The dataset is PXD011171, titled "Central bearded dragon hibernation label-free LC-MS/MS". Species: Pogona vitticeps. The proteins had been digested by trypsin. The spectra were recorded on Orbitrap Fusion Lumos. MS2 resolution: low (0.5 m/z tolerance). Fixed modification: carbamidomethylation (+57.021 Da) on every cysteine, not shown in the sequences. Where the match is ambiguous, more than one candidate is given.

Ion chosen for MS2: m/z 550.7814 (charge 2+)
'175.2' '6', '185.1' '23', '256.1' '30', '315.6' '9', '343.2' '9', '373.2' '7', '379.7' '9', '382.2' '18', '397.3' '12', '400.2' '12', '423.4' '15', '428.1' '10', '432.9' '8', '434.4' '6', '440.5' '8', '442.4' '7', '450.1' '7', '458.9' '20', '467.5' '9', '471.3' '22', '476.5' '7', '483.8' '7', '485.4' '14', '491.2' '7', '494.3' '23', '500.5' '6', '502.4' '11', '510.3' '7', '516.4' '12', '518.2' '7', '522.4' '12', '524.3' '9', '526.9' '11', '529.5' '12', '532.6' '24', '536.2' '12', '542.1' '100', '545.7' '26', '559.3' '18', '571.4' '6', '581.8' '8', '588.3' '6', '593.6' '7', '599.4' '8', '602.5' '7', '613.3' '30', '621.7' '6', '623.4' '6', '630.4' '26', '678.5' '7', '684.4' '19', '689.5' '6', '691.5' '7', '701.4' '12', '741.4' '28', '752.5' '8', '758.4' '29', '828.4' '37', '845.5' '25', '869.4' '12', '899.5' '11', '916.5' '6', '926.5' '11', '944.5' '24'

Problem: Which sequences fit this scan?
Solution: [Acetyl]-AAASGAAGGGRGR
Match confidence: 0.99

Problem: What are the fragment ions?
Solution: {"175.2": "y1", "502.4": "y5", "559.3": "y6", "630.4": "y7", "701.4": "y8", "758.4": "y9", "379.7": "y9(2+)", "845.5": "y10", "423.4": "y10(2+)", "916.5": "y11", "458.9": "y11(2+)", "494.3": "y12(2+)", "185.1": "b2", "256.1": "b3", "343.2": "b4", "400.2": "b5", "471.3": "b6", "599.4": "b8", "869.4": "b11", "926.5": "b12", "613.3": "y7-NH3", "741.4": "y9-NH3", "828.4": "y10-NH3", "899.5": "y11-NH3", "382.2": "b5-H2O", "524.3": "b7-H2O", "571.4": "a8", "485.4": "y5-NH3 or y12-H2O(2+)", "542.1": "prec-H2O(2+)"}

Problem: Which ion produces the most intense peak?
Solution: m/z 542.1 is prec-H2O(2+): the whole peptide after loss of water.